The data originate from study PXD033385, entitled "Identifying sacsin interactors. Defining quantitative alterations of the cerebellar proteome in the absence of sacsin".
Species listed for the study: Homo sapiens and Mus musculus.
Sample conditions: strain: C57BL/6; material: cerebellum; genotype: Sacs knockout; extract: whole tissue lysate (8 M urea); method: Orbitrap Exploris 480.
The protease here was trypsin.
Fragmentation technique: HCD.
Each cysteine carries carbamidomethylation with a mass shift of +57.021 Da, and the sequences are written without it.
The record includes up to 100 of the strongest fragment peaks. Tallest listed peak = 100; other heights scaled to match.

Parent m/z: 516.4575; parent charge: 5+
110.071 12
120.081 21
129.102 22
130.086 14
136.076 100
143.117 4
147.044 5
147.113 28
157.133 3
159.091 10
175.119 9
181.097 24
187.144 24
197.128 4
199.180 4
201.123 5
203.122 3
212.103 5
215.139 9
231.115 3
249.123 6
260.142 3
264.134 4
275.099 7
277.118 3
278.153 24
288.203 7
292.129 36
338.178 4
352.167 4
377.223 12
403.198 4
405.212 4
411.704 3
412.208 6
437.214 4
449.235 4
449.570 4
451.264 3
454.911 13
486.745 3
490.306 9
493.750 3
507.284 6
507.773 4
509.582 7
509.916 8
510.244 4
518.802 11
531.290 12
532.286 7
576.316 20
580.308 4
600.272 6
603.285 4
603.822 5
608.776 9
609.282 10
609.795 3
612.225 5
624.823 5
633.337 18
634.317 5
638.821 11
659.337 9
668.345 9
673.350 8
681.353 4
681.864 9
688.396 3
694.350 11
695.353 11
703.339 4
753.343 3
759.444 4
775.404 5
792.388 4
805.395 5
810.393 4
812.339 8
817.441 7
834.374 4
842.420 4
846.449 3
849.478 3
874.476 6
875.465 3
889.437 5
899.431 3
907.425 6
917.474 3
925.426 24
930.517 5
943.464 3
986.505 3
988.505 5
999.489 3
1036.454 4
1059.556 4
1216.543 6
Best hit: YQLSIHETEDPNDNRYLLVMK
Reliability: almost certain, 99%
Calculated mass: 2577.2533 Da
Precursor mass error: -0.9 ppm
Intensity explained: 48%
Measured neutral mass: 2577.251 Da
Stretches of unproven order: Y1-Q2, S4-T8, E9-D10, N14-L17
Identified fragments:
147.113 y1
278.153 y2
377.223 y3
490.306 y4
518.802 y8++
576.316 y9++
633.337 y10++
681.864 y11++
454.911 y11+++
292.129 b2
405.212 b3
486.745 b8++
1216.543 b10
608.776 b10++
129.102 y1-H2O
130.086 y1-NH3
260.142 y2-H2O
624.823 y10-NH3++
673.350 y11-NH3++
275.099 b2-NH3
264.134 a2
201.123 internal LS
203.122 internal VM-CO
212.103 internal PN
231.115 internal VM
451.264 internal LSIH
110.071 imm(H)
136.076 imm(Y)
609.282 b10++ M+1